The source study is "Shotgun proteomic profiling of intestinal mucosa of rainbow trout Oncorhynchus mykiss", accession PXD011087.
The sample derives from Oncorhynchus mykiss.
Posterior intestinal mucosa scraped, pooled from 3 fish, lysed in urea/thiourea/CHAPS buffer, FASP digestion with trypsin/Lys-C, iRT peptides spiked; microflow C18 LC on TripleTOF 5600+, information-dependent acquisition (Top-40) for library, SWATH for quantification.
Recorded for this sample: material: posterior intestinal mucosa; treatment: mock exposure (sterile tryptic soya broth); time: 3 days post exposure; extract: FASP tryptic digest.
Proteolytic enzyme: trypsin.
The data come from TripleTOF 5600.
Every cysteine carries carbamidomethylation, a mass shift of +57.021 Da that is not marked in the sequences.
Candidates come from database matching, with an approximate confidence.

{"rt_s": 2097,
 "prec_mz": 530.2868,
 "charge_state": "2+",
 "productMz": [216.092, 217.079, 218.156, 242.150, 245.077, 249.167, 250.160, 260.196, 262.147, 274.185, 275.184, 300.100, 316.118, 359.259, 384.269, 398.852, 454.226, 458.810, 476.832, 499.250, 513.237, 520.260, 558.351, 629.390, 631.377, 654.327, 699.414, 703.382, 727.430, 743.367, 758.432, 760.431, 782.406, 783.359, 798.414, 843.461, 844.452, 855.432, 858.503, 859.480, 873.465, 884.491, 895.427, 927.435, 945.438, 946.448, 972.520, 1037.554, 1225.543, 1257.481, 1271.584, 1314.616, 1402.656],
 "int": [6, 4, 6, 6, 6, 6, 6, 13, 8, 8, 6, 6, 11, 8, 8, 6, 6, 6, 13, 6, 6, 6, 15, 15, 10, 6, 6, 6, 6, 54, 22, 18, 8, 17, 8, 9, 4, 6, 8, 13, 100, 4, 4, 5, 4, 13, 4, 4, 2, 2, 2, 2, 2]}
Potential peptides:
#1 SVDEAGAAVLK (prob. 99%)
Bonds covered: 7 of 10
Observed mass: 1058.559 Da
Annotated peaks: 260.196 [y2] | 359.259 [y3] | 558.351 [y6] | 629.390 [y7] | 758.432 [y8] | 873.465 [y9] | 972.520 [y10] | 855.432 [y9-H2O] | 895.427 [b10-H2O]